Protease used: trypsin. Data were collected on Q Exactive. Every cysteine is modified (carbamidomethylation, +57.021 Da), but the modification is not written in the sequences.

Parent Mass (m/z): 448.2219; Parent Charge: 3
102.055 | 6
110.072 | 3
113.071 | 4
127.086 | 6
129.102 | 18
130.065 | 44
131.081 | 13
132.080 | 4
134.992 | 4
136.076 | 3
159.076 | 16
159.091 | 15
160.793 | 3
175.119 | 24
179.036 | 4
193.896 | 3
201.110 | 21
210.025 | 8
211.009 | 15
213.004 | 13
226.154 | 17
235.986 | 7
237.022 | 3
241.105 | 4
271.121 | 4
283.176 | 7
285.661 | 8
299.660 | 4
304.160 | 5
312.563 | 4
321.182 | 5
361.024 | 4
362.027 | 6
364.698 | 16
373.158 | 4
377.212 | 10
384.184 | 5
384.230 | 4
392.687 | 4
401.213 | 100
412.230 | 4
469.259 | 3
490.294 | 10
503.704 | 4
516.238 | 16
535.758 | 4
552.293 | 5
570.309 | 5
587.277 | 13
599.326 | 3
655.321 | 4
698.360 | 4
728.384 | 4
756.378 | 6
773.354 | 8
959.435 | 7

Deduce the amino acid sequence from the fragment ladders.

The precursor ion (m/z 448.2219, charge 3+) has a neutral mass of 1341.644 Da.

y ladder, read from the C-terminal end, beginning with water plus a proton (19.018):
y1 175.119: +156.101 = R
y2 304.160: +129.041 = E
y3 401.213: +97.053 = P
y4 516.238: +115.025 = D
y5 587.277: +71.039 = A
y6 773.354: +186.077 = W
y7 959.435: +186.081 = W
Remaining mass between the last y ion and MH+: 383.22 = an unassigned stretch

Take a proton (1.007) as the start and read the b series from the N-terminus:
b2 159.076: +158.069 = a gap that fits A + S, or G + T (order open)
b(n) 570.309: +411.233 = an unassigned stretch
b(n) 756.378: +186.069 = W

Between the cleavages of b 159.076 and y 959.435, by the precursor mass: 225.15 = a gap that fits K + P (order open)

Putting the steps together: [158.069][225.15]WWADPER. This is not a full sequence.

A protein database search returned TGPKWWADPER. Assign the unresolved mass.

- TG: calculated 158.069, observed 158.069
- PK: calculated 225.148, observed 225.15
Total: 1341.647 Da calculated, 1341.644 Da from the precursor.

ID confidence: 0.99
Peak assignments: 175.119 y1, 304.160 y2, 401.213 y3, 201.110 y3(2+), 516.238 y4, 587.277 y5, 773.354 y6, 959.435 y7, 159.076 b2, 570.309 b5, 756.378 b6, 384.184 y3-NH3, 535.758 y8-NH3(2+), 552.293 b5-H2O, 131.081 a2, 728.384 a6, 226.154 internal PK, 283.176 internal GPK, 412.230 internal PKW, 102.055 imm(E), 159.091 imm(W)